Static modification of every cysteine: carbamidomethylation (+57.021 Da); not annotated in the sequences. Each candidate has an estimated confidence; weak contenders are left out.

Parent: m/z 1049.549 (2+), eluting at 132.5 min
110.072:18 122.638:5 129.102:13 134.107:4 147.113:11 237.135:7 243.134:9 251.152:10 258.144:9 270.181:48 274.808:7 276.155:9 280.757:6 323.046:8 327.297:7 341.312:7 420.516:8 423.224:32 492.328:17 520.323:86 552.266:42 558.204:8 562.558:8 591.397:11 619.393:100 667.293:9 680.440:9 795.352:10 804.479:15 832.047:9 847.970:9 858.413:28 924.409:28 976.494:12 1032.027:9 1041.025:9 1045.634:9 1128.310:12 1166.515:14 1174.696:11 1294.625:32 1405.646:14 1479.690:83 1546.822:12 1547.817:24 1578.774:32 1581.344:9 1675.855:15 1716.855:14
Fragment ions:
ion	m/z
imm. H	110.072
y1-H2O+	129.102
y1+	147.113
int. HV	237.135
int. LE	243.134
int. LH	251.152
y2-H2O+	258.144
b3+	270.181
y2+	276.155
y3+	423.224
a5+	492.328
b5+	520.323
y4+	552.266
a6+	591.397
b6+	619.393
y5+	667.293
y6+	795.352
b8+	804.479
y14++	858.413
b17++	976.494
parent-NH3++	1041.025
y9+	1166.515
b11+	1174.696
y10+	1294.625
y11-NH3+	1405.646
y12+	1479.690
b14+	1546.822
y13+	1578.774
b15+	1675.855
Assignment: LGVLHVGQKLEEQDEFEK
Estimated confidence: secure
PTMs: none | Monoisotopic mass: 2097.0742 Da | Share of listed intensity explained: 78% | Bond coverage: 13 of 17 | Protein match: Phosphatidylinositol-3-phosphatase SAC1 (SACM1L, Q9NTJ5) | Position in protein: 415-432 | Organism: Homo sapiens | Precursor neutral mass: 2097.083 Da

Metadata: Sample species: Homo sapiens. Recorded for this sample: strain: HEK293T; material: cells; method: Q Exactive, data-dependent MS/MS. Protein digestion was performed with trypsin. Fragmentation was carried out by HCD.